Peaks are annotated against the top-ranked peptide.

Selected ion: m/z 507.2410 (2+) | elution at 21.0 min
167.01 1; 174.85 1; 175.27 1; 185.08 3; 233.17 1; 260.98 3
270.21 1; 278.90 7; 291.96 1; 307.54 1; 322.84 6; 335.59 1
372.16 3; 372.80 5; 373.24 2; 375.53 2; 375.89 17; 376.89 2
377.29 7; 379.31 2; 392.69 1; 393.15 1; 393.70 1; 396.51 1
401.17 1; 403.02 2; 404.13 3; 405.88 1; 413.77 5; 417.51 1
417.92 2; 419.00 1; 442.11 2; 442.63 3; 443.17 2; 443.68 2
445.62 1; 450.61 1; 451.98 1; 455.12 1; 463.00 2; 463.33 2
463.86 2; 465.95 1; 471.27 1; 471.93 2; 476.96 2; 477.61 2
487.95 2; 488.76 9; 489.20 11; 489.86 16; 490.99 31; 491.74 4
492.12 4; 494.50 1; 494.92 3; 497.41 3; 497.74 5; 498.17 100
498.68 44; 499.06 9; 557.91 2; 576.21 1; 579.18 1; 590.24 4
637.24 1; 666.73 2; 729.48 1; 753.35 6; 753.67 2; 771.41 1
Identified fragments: 404.13 y3 | 590.24 y5 | 753.35 y6 | 377.29 y6++ | 442.63 y7++ | 260.98 b2 | 498.17 prec-H2O++
Top hit: EMYGETKR
Confidence: fairly confident
Chemical formula: C42H68N12O15S; Monoisotopic mass: 1012.4648 Da; Matched intensity: 33%

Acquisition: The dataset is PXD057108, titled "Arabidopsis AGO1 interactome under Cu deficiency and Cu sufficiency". The sample was sourced from Arabidopsis thaliana. Recorded for this sample: strain: Col-0; material: seedlings; time: 12 days growth; extract: Strep-Tactin affinity purification of TST-AGO1 complexes. Digestion: trypsin. Instrument: Orbitrap Fusion (fragmentation by CID). The fragment scans are low resolution (about ±0.5 m/z).